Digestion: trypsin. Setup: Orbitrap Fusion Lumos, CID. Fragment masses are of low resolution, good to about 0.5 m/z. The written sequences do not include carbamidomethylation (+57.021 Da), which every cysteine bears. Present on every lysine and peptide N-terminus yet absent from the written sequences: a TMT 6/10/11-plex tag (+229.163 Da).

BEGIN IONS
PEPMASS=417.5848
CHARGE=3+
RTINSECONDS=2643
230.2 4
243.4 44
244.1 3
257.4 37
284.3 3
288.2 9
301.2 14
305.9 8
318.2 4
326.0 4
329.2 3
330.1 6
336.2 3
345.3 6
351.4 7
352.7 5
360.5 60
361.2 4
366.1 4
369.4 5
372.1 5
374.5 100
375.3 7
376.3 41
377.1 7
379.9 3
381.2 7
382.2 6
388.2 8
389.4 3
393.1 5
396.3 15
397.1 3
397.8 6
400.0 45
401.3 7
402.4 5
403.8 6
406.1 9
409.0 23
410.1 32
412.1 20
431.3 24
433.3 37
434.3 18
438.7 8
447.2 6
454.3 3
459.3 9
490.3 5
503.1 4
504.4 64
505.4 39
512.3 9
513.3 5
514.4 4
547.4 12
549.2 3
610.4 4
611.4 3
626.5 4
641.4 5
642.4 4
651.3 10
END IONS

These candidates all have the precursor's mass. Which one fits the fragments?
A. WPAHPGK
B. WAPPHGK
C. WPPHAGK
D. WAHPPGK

Option C: WPPHAGK. Matched b and y ions: 7 for A, 4 for B, 10 for C and 5 for D.

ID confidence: fairly confident, 90%
Annotation:
305.9	b3++
374.5	b4++
376.3	y1
377.1	y1 isotope
388.2	a1
410.1	b5++
433.3	y2
504.4	y3
610.4	b3
641.4	y4